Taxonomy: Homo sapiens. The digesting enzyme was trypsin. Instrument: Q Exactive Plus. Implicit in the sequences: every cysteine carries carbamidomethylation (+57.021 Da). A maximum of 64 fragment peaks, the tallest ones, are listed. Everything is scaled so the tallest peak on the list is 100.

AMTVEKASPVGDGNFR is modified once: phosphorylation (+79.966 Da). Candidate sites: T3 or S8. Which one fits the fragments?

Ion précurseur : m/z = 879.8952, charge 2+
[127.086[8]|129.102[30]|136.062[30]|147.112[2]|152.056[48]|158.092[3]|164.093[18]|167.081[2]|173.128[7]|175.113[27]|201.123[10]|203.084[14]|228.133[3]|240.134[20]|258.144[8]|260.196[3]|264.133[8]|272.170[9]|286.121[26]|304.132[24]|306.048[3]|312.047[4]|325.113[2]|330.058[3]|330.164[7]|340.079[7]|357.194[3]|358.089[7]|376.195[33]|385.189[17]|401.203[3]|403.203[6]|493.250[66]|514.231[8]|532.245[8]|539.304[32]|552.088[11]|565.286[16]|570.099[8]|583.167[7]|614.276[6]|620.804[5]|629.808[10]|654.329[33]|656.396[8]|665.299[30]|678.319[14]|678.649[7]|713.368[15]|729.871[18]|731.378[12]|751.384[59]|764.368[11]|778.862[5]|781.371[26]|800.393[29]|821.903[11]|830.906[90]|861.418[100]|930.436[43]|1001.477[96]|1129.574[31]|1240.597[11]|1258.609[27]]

The answer is S8, corresponding to AMTVEKAS[Phospho]PVGDGNFR. Modification at S8 explains b3 at 304.132, b5 at 532.245 and b7 at 731.378; modification at T3 does not.

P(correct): 99%
Peaks accounted for: 861.418 y8; 1001.477 y10-98; 830.906 prec-98^2; 493.250 y4; 930.436 y9-98; 1129.574 y11-98; 665.299 y6; 800.393 b8-98; 1258.609 y12-98; 286.121 b3-18; 304.132 b3; 240.134 EK-18 internal; 729.871 y14-98^2; 385.189 b4-18; 565.286 y11-98^2; 713.368 b7-18; 203.084 b2; 731.378 b7; 764.368 y7; 201.123 TV internal; 629.808 y12-98^2; 532.245 b5; 514.231 b5-18; 258.144 EK internal; 330.164 TVE internal; 173.128 TV-28 internal; 614.276 y11^2; 403.203 b4; 778.862 y14^2; 158.092 y1-17